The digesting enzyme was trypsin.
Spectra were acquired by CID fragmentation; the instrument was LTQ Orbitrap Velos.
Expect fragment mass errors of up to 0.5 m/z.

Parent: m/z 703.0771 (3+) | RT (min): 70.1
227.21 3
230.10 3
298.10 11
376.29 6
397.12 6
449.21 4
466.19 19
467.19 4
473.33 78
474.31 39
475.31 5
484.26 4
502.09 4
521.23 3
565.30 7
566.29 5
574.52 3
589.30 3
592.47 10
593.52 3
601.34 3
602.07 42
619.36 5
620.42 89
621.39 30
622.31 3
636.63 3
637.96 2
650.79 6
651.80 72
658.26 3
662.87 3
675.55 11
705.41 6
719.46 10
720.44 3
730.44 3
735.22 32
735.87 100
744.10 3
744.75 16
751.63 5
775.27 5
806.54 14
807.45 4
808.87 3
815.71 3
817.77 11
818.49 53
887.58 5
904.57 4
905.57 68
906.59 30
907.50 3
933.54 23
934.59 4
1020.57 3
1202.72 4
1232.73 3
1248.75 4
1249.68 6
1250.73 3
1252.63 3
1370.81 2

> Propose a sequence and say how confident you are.
[TMT6plex]-FTINSIPEAVSVFPK[TMT6plex] [99%]

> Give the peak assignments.
y1 at 376.29; y2 at 473.33; y3 at 620.42; y4 at 719.46; y5 at 806.54; y13 2+ at 815.71; b4 at 705.41; b10 2+ at 651.80; b12 2+ at 744.75; b13 2+ at 817.77; b11-H2O at 1370.81; y9 2+ or b9 2+ at 602.07; y6 or b6 at 905.57; y3 isotope at 621.39; y4 isotope at 720.44; y5 isotope at 807.45

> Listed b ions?
b4, b10, b12 and b13.

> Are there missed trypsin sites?
No.

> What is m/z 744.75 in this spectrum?
Ion b12 2+ is the peak at m/z 744.75: the first 12 residues (FTINSIPEAVSV), charge 2+.

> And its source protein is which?
HECT-type E3 ubiquitin transferase (PECAL_3P18630, A0A8J2SSD7), residues 688 to 702 (shared; other genes: 5).